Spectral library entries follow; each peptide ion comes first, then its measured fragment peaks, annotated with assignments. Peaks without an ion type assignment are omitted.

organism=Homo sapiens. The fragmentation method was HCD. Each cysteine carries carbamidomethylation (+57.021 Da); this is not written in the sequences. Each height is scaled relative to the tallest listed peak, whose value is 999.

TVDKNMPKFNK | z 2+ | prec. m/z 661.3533
120.081 [130] [imm F]
129.102 [869] [y1-H2O+]
130.086 [167] [y1-NH3+]
147.113 [263] [y1+]
173.128 [999] [a2+]
201.124 [299] [b2+]
226.155 [213] [PK internal]
244.129 [432] [y2-NH3+]
261.156 [291] [y2+]
316.151 [66] [b3+]
357.195 [47] [MPK internal]
391.197 [53] [y3-NH3+]
408.225 [243] [y3+]
444.247 [55] [b4+]
503.779 [124] [y8++]
540.278 [56] [b5-H2O+]
558.285 [170] [b5+]
561.294 [330] [y9++]
588.290 [59] [b10++]
616.343 [45] [y5-NH3+]
633.371 [593] [y5+]
652.346 [75] [parent-H2O++]
652.839 [130] [parent-NH3++]
653.337 [152] [parent-NH3++ 13C]
689.328 [188] [b6+]
764.408 [203] [y6+]
861.422 [144] [y7-NH3+]
878.453 [354] [y7+]
914.493 [44] [b8+]
1006.550 [144] [y8+]
1061.534 [61] [b9+]
1104.549 [66] [y9-NH3+]
1121.571 [415] [y9+]
Probability correct: 99%